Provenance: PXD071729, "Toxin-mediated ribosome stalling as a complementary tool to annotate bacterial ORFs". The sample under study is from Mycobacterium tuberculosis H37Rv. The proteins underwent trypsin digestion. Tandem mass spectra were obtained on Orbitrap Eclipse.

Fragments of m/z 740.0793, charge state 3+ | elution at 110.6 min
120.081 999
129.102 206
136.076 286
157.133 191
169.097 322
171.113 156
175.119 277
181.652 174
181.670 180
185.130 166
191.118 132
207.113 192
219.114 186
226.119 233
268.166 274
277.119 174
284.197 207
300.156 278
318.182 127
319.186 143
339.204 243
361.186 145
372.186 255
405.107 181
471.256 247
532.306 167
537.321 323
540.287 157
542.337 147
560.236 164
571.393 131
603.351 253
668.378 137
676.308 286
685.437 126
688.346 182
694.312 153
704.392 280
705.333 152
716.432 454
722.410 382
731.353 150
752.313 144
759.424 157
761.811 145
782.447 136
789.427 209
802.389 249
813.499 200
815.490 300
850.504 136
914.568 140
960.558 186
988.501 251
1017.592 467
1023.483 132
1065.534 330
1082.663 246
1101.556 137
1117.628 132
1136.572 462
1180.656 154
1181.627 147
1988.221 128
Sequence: ESGRFIVFEAPAVVLATGGIGK, good
Modified residues: none
Formula: C102H164N26O29
Explained intensity: 33%
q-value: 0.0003
Protein: Probable succinate dehydrogenase [iron-sulfur subunit] (Succinic dehydrogenase) (Rv0248c, O53670)
Protein's organism: Mycobacterium tuberculosis
Fragment assignments: 532.306 -> y6, 603.351 -> y7, 716.432 -> y8, 815.490 -> y9, 914.568 -> y10, 1082.663 -> y12, 789.427 -> b7, 1065.534 -> b9, 1136.572 -> b10, 129.102 -> y1-H2O, 560.236 -> b5-NH3, 268.166 -> internal-PAV, 284.197 -> internal-VLA, 339.204 -> internal-APAV, 120.081 -> F immonium